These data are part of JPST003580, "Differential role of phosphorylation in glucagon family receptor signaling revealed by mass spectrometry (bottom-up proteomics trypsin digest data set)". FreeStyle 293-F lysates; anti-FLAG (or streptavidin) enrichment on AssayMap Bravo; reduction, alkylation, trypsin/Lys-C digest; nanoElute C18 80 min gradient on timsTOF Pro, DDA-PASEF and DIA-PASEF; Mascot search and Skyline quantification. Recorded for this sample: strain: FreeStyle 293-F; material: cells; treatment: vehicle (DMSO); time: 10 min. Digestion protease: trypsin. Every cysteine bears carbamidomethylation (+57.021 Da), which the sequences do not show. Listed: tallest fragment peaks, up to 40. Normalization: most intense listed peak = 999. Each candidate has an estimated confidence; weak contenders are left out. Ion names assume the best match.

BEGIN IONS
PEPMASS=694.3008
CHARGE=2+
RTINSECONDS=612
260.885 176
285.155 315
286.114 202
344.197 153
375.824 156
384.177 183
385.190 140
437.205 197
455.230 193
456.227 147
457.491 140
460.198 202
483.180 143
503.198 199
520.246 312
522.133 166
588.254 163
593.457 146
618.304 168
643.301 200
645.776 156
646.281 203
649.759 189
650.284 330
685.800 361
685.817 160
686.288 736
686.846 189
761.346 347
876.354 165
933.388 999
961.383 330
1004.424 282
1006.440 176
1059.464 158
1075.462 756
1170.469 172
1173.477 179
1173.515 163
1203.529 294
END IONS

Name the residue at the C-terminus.
The residue is lysine (K).

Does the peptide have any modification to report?
No, none.

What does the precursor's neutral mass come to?
The neutral mass is 1386.587 Da, from (m/z − 1.00728) × 2.

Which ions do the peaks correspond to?
761.346	y7
876.354	y8 +D
933.388	y9 +G
1004.424	y10 +A
1075.462	y11 +A
1203.529	y12 +Q
645.776	y13++ +S
455.230	b5
1170.469	b12
285.155	a3
685.800	precursor-NH3++
646.281	y13++ isotope

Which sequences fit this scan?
{"PSQAAGDNQGDEAK": 0.90}